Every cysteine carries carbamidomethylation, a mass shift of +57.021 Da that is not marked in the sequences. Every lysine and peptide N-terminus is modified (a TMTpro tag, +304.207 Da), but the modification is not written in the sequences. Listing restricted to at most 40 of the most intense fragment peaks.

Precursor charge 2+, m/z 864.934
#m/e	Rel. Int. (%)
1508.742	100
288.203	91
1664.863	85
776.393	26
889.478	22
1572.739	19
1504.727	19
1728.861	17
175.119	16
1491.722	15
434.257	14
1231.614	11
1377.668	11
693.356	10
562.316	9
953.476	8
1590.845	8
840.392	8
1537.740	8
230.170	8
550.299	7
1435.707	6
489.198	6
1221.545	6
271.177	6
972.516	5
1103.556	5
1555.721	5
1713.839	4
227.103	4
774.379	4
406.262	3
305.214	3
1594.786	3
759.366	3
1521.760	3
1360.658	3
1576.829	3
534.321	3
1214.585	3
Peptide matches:
  EQMM[Oxidation]LPEFDLR (very likely, 95%)
Modifications: oxidation on M4; Elemental formula: C69[13C]7H122N16[15N]2O23S2; Matched intensity: 48%; Cleavages seen: 8 of 10; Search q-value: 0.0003; Protein's organism: Python bivittatus; Precursor neutral mass: 1727.853 Da; Order not fixed by the main ion series: P6-E7, F8-D9
Peak labels: 175.119 is y1 +R | 288.203 is y2 +L | 550.299 is y4 +FD | 776.393 is y6 +PE | 889.478 is y7 +L | 434.257 is b1 +E | 562.316 is b2 +Q | 693.356 is b3 +M | 840.392 is b4 +M[Oxidation] | 953.476 is b5 +L | 271.177 is y2-NH3 | 759.366 is y6-NH3 | 972.516 is y8-CH4SO | 1103.556 is y9-CH4SO | 1231.614 is y10-CH4SO | 1377.668 is b9-CH4SO | 406.262 is a1 | 534.321 is a2 | 1728.861 is precursor | 489.198 is internal-PEFD | 305.214 is cleaved tag

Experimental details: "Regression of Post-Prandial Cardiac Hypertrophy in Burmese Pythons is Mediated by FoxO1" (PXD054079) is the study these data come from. The sample was obtained from Python bivittatus. Enzymatic digestion was performed using trypsin. Data acquired on Q Exactive HF-X. Fragment peaks have been charge-reduced to 1+ wherever their charge could be determined.